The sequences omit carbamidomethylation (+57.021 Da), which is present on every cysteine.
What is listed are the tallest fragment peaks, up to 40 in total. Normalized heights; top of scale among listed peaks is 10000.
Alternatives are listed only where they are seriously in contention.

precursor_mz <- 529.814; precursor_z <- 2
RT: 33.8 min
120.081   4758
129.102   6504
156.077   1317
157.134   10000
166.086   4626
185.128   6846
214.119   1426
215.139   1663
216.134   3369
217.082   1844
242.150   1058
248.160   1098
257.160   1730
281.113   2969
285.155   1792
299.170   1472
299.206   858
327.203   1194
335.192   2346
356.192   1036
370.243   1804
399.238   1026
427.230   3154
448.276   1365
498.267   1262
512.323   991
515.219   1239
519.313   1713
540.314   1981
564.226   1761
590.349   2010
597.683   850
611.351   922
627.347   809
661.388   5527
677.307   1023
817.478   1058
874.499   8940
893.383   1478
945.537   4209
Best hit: LAGGVAAAISKT
Confidence: high, 99%
PTMs: none
Backbone bonds with an ion: 10 of 11
Source protein: ADP/ATP translocase 2 (SLC25A5, P05141)
Residues: 13-24
Measured neutral mass: 1057.613 Da
Order taken from the database: K11-T12
Labelled peaks:
m/z 157.134: a2
m/z 185.128: b2
m/z 214.119: internal GGV
m/z 216.134: internal SK
m/z 242.150: b3
m/z 248.160: y2
m/z 285.155: internal AGGV
m/z 299.170: b4
m/z 327.203: internal AAAI
m/z 335.192: y3
m/z 448.276: y4
m/z 519.313: y5
m/z 540.314: b7
m/z 590.349: y6
m/z 611.351: b8
m/z 661.388: y7
m/z 817.478: y9
m/z 874.499: y10
m/z 945.537: y11

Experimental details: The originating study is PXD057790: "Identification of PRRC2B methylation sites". Sample source (organism): Homo sapiens. Recorded for this sample: strain: HEK 293T; extract: chymotrypsin digest. Protease for the digest: chymotrypsin. Spectra were recorded on Q Exactive using HCD fragmentation.